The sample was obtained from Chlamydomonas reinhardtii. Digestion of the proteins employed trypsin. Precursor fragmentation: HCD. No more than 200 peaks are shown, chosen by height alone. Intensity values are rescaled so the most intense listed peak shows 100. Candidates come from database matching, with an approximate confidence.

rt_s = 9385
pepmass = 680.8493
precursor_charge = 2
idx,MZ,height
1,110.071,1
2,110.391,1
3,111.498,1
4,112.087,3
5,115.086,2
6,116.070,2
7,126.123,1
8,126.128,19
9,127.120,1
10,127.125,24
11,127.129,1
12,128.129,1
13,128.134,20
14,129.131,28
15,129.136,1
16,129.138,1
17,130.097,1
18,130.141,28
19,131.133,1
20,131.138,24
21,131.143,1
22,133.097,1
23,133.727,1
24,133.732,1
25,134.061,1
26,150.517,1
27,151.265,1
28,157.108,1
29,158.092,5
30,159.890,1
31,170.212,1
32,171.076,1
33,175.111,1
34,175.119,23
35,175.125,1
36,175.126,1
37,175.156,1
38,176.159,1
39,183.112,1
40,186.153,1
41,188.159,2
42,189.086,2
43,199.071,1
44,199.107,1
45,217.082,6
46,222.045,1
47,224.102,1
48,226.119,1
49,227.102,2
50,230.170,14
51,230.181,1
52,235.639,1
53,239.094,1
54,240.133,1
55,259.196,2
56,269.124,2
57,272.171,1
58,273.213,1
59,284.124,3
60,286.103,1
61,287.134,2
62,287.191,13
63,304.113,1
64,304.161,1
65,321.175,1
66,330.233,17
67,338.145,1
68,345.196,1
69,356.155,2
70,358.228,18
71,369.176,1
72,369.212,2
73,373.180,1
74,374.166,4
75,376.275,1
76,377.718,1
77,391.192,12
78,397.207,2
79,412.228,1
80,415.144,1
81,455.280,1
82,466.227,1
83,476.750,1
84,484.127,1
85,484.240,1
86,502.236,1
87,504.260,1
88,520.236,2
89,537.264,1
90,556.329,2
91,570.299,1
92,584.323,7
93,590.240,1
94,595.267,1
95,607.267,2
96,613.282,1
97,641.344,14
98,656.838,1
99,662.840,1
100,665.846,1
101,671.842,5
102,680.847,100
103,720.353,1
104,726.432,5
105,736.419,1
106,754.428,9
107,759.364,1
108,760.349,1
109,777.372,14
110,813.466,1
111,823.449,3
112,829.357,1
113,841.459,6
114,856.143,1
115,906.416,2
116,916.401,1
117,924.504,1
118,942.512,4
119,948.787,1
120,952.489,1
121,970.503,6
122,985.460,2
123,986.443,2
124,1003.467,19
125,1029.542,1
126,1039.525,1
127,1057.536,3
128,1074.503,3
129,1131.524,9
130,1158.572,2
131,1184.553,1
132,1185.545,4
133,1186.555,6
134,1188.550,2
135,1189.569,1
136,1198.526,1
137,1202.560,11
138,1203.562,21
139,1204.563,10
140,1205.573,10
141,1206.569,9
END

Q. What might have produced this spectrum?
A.
1. [+229.1629]-GAPEGLSESER | 0.99

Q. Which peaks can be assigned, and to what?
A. 175.119 y1; 304.161 y2; 391.192 y3; 520.236 y4; 607.267 y5; 720.353 y6; 777.372 y7; 906.416 y8; 1003.467 y9; 502.236 y9 2+; 1074.503 y10; 287.191 b1; 358.228 b2; 455.280 b3; 584.323 b4; 641.344 b5; 754.428 b6; 841.459 b7; 970.503 b8; 1057.536 b9; 157.108 y1-H2O; 158.092 y1-NH3; 287.134 y2-NH3; 373.180 y3-H2O; 374.166 y3-NH3; 590.240 y5-NH3; 759.364 y7-H2O; 760.349 y7-NH3; 985.460 y9-H2O; 986.443 y9-NH3; 736.419 b6-H2O; 823.449 b7-H2O; 952.489 b8-H2O; 1039.525 b9-H2O; 259.196 a1; 330.233 a2; 556.329 a4; 726.432 a6; 813.466 a7; 942.512 a8; 1029.542 a9; 671.842 p-H2O 2+; 680.847 p 2+; 189.086 int. SE-CO; 199.071 int. SE-H2O; 199.107 int. PE-CO; 217.082 int. SE; 227.102 int. PE; 284.124 int. PEG; 286.103 int. SES-H2O; 304.113 int. SES; 397.207 int. PEGL; 484.240 int. PEGLS; 613.282 int. PEGLSE; 112.087 Imm-R-NH3; 230.170 whole tag; 126.123 reporter ion; 126.128 reporter ion; 127.120 reporter ion; 127.125 reporter ion; 127.129 reporter ion; 128.129 reporter ion; 128.134 reporter ion; 129.131 reporter ion; 129.136 reporter ion; 129.138 reporter ion; 130.141 reporter ion; 131.133 reporter ion; 131.138 reporter ion; 131.143 reporter ion